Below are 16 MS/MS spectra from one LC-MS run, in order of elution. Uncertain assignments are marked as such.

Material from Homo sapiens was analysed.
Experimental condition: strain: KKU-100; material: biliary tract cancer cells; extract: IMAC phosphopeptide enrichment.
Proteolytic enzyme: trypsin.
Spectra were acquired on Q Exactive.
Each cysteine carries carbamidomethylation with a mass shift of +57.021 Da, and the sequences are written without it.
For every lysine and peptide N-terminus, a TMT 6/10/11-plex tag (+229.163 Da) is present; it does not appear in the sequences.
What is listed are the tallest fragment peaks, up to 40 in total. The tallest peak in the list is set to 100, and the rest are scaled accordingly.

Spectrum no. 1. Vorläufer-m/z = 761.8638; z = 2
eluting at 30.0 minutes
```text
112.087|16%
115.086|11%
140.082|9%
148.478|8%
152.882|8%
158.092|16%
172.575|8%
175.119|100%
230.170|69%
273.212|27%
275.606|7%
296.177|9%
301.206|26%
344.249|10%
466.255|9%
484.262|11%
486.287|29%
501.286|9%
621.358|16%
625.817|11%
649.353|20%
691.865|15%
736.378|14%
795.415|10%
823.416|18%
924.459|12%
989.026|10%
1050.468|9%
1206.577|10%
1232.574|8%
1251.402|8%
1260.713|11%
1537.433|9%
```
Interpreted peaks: y1 at 175.12, b1 at 301.21, b3 at 486.29, b4 at 649.35, b5 at 736.38, b6 at 823.42, b7 at 924.46, y1-NH3 at 158.09, y4-H3PO4 at 501.29, b10-H3PO4++ at 625.82, a1 at 273.21, a2 at 344.25, a4 at 621.36, a6 at 795.42, imm(R-NH3) at 112.09, whole tag at 230.17
Likeliest peptide: AANYSSTS[+79.9663]TRR - uncertain, 60% / AANYSSTST[+79.9663]RR - outside chance, 35%
The fragments leave the site open.

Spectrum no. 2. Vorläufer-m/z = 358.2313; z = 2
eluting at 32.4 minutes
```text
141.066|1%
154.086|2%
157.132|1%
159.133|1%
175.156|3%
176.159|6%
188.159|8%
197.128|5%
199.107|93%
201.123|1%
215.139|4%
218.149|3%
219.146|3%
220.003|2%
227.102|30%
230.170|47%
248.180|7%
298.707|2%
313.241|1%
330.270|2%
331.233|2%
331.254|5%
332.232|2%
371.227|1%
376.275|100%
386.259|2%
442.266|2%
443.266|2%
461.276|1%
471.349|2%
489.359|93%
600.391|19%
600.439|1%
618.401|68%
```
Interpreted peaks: no ion series assigned
Likeliest peptide: unidentified

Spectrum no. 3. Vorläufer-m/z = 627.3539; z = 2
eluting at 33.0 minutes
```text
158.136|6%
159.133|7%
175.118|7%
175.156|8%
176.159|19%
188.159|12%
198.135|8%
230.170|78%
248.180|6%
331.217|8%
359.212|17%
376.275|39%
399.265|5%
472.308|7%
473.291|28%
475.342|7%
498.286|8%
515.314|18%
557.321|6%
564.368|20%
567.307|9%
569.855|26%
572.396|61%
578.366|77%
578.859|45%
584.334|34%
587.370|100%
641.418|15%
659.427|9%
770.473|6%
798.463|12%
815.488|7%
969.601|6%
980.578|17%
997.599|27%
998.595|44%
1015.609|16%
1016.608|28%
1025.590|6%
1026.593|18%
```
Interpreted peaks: no ion series assigned
Likeliest peptide: unidentified

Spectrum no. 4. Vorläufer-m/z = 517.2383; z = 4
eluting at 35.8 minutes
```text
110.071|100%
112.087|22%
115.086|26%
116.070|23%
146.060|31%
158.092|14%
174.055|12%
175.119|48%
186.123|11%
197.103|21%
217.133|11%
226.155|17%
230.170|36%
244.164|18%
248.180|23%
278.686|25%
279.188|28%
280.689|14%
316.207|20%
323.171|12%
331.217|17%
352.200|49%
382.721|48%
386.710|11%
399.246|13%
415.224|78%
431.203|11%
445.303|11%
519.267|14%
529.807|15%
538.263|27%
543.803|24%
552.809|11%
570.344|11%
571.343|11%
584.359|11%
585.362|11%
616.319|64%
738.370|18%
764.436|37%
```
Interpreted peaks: no ion series assigned
Likeliest peptide: no peptide assigned

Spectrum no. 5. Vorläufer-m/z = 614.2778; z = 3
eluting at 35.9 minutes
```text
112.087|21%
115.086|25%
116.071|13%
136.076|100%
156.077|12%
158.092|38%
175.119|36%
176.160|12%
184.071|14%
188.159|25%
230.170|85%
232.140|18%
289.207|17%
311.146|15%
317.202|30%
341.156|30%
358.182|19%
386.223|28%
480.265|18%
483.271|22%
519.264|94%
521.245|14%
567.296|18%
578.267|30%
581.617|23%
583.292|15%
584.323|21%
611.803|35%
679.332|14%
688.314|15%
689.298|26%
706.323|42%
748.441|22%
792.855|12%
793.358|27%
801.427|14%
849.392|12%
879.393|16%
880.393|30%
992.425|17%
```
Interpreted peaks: no ion series assigned
Likeliest peptide: no reliable match

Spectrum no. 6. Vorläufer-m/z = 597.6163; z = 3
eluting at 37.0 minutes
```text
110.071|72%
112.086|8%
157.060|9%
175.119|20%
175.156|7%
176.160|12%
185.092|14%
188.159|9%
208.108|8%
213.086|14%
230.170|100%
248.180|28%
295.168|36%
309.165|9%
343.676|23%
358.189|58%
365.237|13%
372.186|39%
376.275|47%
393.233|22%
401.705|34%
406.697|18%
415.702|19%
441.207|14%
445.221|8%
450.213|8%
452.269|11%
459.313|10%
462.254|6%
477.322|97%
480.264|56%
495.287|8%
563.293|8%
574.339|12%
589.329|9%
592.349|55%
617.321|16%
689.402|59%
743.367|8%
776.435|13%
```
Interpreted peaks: y1 at 376.28, y2 at 477.32, y3 at 592.35, y4 at 689.40, y5 at 776.44, b1 at 393.23, b2 at 480.26, b3 at 617.32, b3++ at 309.17, y2-H2O at 459.31, y3-H2O at 574.34, b2-H2O at 462.25, b4-H3PO4++ at 343.68, b5-H3PO4 at 743.37, b5-H3PO4++ at 372.19, b6-H3PO4++ at 415.70, a1 at 365.24, a2 at 452.27, a3 at 589.33, SP internal at 185.09, PD internal at 213.09, imm(H) at 110.07, whole tag at 230.17
Likeliest peptide: YSHS[+79.9663]GSSSPDTK - secure, 99%
Calculated mass: 1789.8290 Da | Error: -1.1 ppm | Stretches of unproven order: S4-S7

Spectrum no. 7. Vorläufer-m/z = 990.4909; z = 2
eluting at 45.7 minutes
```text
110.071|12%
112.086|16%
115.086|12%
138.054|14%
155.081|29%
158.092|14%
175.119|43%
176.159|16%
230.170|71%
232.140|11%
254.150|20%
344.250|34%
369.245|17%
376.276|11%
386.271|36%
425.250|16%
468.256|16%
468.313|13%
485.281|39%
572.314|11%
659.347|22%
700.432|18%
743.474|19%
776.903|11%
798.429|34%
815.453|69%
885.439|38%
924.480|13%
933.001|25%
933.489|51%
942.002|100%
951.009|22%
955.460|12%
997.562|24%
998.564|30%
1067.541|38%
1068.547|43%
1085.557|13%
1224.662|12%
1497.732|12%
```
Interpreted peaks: y1 at 175.12, y2 at 232.14, y5 at 485.28, y6 at 572.31, y7 at 659.35, y9 at 885.44, b1 at 386.27, b4 at 700.43, b5 at 815.45, y1-NH3 at 158.09, y5-NH3 at 468.26, y11-H3PO4 at 1067.54, b2-NH3 at 468.31, b5-NH3 at 798.43, b7-H3PO4 at 997.56, PG internal at 155.08, PGV internal at 254.15, imm(R-NH3) at 112.09, whole tag at 230.17, b7-H3PO4 M+1 at 998.56, y11-H3PO4 M+1 at 1068.55
Likeliest peptide: RVTNDIS[+79.9663]PESSPGVGR - secure, 99%
Calculated mass: 1978.9676 Da | Error: -0.2 ppm | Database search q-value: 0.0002 | Stretches of unproven order: V2-N4, I6-S7, P8-E9, P12-V14

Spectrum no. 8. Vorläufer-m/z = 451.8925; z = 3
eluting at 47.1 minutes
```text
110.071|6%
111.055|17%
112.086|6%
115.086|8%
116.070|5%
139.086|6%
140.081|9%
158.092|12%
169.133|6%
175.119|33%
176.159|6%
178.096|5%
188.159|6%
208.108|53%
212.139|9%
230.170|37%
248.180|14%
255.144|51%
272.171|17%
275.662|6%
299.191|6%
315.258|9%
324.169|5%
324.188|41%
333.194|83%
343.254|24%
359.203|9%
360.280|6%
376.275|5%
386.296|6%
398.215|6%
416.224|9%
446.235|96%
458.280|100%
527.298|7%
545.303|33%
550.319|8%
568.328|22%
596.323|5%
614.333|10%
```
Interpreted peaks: y1 at 175.12, y2 at 272.17, y3 at 359.20, y4 at 446.24, y5 at 545.30, b1 at 343.25, b2 at 458.28, y1-NH3 at 158.09, y2-NH3 at 255.14, b3-H3PO4 at 527.30, b4-H3PO4 at 614.33, a1 at 315.26, imm(R-NH3) at 112.09, whole tag at 230.17
Likeliest peptide: LDS[+79.9663]SPVSSPR - uncertain, 55% / LDSS[+79.9663]PVSSPR - uncertain, 45%
The fragments leave the site open.

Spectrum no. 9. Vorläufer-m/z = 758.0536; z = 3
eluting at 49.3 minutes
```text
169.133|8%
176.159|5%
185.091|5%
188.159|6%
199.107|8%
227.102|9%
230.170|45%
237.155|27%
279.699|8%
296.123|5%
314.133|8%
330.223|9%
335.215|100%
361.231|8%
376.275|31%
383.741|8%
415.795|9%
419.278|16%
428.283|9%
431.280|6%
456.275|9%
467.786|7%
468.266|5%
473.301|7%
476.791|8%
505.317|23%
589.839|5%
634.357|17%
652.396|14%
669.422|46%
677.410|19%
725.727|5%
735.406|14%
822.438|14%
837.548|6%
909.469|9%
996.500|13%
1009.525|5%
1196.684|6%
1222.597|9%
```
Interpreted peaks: y1 at 376.28, y2 at 505.32, y3 at 634.36, y4 at 735.41, y5 at 822.44, y6 at 909.47, y7 at 996.50, y9 at 1222.60, b2 at 473.30, b2++ at 237.16, b2-NH3 at 456.28, b4-H3PO4 at 669.42, b4-H3PO4++ at 335.22, b5-H3PO4++ at 383.74, b7-H3PO4++ at 476.79, b9-H3PO4++ at 589.84, SP internal at 185.09, PE-CO internal at 199.11, PE internal at 227.10, SPE-H2O internal at 296.12, SPE internal at 314.13, whole tag at 230.17
Likeliest peptide: SRLT[+79.9663]PVSPESSSTEEK - secure, 99%
Calculated mass: 2271.1401 Da | Error: -0.5 ppm | Stretches of unproven order: S1-R2, L3-S7, P8-E9

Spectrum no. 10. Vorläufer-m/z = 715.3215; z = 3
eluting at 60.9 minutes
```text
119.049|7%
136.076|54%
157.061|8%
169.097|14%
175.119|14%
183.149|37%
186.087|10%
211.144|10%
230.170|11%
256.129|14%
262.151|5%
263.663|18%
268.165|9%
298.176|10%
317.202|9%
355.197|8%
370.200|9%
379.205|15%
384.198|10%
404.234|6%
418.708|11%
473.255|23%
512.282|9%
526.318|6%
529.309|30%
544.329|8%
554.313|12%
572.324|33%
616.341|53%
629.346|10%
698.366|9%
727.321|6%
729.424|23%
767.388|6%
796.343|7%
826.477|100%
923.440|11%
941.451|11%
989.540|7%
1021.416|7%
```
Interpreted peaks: y1 at 175.12, y2 at 262.15, y5 at 529.31, y6 at 616.34, y7 at 729.42, y8 at 826.48, y9 at 989.54, b1 at 317.20, b2 at 404.23, b5 at 727.32, y5-NH3 at 512.28, b3-H3PO4 at 473.26, b4-H3PO4 at 572.32, b5-H3PO4 at 629.35, b6-H3PO4 at 796.34, PA internal at 169.10, PI-CO internal at 183.15, PI internal at 211.14, SPA internal at 256.13, PAV internal at 268.17, PIS internal at 298.18, SPAV internal at 355.20, imm(Y) at 136.08, whole tag at 230.17
Likeliest peptide: SSS[+79.9663]VGS[+79.9663]SSSYPISPAVSR - uncertain, 45% / SSS[+79.9663]VGSS[+79.9663]SSYPISPAVSR - outside chance, 15% / SSS[+79.9663]VGSSS[+79.9663]SYPISPAVSR - outside chance, 15% / SSS[+79.9663]VGSSSS[+79.9663]YPISPAVSR - outside chance, 15%
The fragments leave the site open.

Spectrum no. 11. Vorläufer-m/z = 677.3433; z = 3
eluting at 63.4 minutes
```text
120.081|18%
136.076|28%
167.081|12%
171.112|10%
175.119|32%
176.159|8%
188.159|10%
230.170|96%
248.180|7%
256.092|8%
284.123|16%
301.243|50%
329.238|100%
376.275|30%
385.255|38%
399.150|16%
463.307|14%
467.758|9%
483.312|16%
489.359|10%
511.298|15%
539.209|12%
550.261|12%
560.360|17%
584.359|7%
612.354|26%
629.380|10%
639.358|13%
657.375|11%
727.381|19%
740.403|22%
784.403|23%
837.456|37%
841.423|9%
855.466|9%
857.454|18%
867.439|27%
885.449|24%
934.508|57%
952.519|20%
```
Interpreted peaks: y1 at 175.12, y3 at 385.26, b1 at 329.24, b3 at 483.31, b4 at 612.35, b5 at 727.38, b6 at 784.40, b7 at 885.45, y5-H3PO4 at 511.30, y6-H3PO4 at 639.36, y7-H3PO4 at 740.40, y8-H3PO4 at 837.46, y9-H3PO4 at 934.51, y9-H3PO4++ at 467.76, b7-H2O at 867.44, a1 at 301.24, a4 at 584.36, a7 at 857.45, PGE internal at 284.12, PGED internal at 399.15, whole tag at 230.17
Likeliest peptide: VPGEDGTLPPTQGS[+79.9663]PLR - secure, 98%
Calculated mass: 2029.0084 Da | Error: -0.2 ppm | Stretches of unproven order: P2-G3, L8-S14, P15-L16

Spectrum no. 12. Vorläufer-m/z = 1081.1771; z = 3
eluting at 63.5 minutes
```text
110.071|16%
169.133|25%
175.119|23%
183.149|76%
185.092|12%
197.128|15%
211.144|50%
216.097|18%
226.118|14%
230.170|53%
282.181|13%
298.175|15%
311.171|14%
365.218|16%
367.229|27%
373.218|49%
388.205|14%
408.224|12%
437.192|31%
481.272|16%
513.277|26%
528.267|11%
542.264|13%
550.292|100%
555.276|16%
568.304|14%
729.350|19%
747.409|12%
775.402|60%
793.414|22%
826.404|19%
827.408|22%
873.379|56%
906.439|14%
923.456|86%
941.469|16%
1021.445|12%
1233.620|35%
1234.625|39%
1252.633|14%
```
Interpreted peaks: y1 at 175.12, y3 at 373.22, y9 at 1021.45, b1 at 367.23, b3 at 481.27, b6 at 873.38, b6++ at 437.19, b8++ at 542.26, b14++ at 827.41, y5-H3PO4 at 513.28, y7-H3PO4 at 729.35, y8-H3PO4 at 826.40, y9-H3PO4 at 923.46, y12-H3PO4 at 1233.62, b4-H3PO4 at 550.29, b6-H3PO4 at 775.40, b6-H3PO4++ at 388.21, PV-CO internal at 169.13, PL-CO internal at 183.15, PS internal at 185.09, PV internal at 197.13, PL internal at 211.14, SQ internal at 216.10, PQ internal at 226.12, PLA internal at 282.18, PLS internal at 298.18, PVN internal at 311.17, PVNP internal at 408.22, PLSQE internal at 555.28, imm(H) at 110.07, whole tag at 230.17, y12-H3PO4 M+1 at 1234.63
Likeliest peptide: HGGS[+79.9663]PQPLATTPLSQEPVNPPSEAS[+79.9663]PTR - probable, 90%
Calculated mass: 3240.5056 Da | Error: +1.2 ppm | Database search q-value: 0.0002 | Stretches of unproven order: S4-Q6, P7-L8, A9-S14, Q15-N19, P20-S25, P26-T27

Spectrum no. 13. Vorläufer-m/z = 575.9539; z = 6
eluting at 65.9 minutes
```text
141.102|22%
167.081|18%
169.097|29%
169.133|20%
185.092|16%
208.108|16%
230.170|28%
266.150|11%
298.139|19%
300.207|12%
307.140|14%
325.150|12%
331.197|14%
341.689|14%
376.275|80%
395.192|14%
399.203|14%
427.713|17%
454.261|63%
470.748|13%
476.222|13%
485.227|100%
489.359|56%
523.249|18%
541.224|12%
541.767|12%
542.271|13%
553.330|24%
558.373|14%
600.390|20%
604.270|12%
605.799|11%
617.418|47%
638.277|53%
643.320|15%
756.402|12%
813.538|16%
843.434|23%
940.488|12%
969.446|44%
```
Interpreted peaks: y1 at 376.28, y2 at 489.36, y3 at 617.42, y5 at 813.54, b2 at 454.26, b3 at 553.33, b4++ at 341.69, b5++ at 399.20, b6++ at 427.71, b7 at 969.45, b7++ at 485.23, b8++ at 541.77, b10++ at 605.80, y3-NH3 at 600.39, b7-H2O++ at 476.22, AP-CO internal at 141.10, AP internal at 169.10, APP internal at 266.15, PEA internal at 298.14, PEAP internal at 395.19, PPAEQ internal at 523.25, PAEQD internal at 541.22, PPAEQD internal at 638.28, whole tag at 230.17, b8++ M+1 at 542.27
Likeliest peptide: SHVEDGDIAGAPASS[+79.9663]PEAPPAEQDPVQLK - favoured, 70% / SHVEDGDIAGAPAS[+79.9663]SPEAPPAEQDPVQLK - outside chance, 15%
The fragments leave the site open.

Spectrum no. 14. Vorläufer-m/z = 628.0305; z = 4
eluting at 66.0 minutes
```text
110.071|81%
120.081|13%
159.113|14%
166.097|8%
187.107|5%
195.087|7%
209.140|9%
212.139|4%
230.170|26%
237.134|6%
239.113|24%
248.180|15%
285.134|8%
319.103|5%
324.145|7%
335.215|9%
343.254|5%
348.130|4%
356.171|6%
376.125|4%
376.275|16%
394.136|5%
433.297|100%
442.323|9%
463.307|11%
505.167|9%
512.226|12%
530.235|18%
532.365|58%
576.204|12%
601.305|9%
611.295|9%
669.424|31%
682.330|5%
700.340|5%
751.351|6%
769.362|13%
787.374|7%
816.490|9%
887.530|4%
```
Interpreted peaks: no ion series assigned
Likeliest peptide: no peptide assigned

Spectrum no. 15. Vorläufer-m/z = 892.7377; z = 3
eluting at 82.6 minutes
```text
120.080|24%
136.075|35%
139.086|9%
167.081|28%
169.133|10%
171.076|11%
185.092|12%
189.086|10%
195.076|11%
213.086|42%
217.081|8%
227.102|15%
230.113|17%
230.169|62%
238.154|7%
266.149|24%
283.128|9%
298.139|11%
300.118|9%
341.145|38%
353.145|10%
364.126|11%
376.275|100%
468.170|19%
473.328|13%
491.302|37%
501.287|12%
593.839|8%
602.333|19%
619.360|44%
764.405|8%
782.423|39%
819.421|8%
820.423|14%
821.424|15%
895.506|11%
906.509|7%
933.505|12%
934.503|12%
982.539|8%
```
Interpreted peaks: no ion series assigned
Likeliest peptide: none found

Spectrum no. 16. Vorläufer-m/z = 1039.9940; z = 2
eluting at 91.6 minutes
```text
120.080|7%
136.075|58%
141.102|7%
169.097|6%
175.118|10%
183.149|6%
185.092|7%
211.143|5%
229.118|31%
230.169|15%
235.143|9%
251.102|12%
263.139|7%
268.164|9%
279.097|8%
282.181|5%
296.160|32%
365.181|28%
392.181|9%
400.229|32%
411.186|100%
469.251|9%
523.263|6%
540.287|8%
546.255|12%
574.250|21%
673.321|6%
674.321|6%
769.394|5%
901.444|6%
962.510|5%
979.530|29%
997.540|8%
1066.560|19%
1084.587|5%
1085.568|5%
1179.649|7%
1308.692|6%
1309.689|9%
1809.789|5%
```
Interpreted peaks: no ion series assigned
Likeliest peptide: none found